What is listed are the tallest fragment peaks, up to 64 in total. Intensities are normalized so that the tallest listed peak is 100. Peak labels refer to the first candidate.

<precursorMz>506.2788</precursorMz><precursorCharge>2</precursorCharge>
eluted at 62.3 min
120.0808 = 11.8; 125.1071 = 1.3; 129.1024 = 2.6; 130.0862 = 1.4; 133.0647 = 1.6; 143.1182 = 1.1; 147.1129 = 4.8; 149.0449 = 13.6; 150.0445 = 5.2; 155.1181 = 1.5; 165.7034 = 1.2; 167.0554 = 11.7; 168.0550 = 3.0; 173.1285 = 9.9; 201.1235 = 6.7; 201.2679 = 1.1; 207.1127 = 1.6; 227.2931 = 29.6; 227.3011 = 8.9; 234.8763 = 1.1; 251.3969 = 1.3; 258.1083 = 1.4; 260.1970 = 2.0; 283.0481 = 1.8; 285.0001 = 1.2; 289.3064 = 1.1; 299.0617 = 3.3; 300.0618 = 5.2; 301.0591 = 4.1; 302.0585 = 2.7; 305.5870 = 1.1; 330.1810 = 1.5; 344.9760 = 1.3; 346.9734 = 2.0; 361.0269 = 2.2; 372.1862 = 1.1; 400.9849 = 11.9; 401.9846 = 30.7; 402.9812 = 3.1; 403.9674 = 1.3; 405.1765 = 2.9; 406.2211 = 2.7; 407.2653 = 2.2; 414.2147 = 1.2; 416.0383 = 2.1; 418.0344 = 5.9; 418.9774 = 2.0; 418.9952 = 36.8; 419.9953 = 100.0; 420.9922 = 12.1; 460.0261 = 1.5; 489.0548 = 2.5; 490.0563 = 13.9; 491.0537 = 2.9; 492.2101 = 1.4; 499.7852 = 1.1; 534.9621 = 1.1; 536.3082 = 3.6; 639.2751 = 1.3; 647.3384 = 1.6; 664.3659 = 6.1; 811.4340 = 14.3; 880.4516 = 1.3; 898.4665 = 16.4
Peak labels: 147.11 -> y1 | 260.20 -> y2 | 407.27 -> y3 | 536.31 -> y4 | 664.37 -> y5 | 811.43 -> y6 | 406.22 -> y6^2 | 898.47 -> y7 | 201.12 -> b2 | 129.10 -> y1-H2O | 130.09 -> y1-NH3 | 647.34 -> y5-NH3 | 880.45 -> y7-H2O | 330.18 -> b3-H2O | 173.13 -> a2 | 120.08 -> immonium F
First choice: LSFQEFLK, probability 99%
Elemental formula: C49H74N10O13 | Mass error: -0.6 ppm | Share of listed intensity explained: 20% | Bonds covered: 7 of 7 | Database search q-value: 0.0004 | Protein: Follistatin-related protein 1 (FSTL1, Q12841) | Location: 213-220 | Neutral mass: 1010.543 Da | Stretches of unproven order: none

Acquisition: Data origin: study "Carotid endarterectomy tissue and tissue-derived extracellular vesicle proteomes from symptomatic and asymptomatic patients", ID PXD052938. The specimen is from Homo sapiens. Protease used: trypsin. Fragmentation: HCD; instrument: Orbitrap Exploris 480.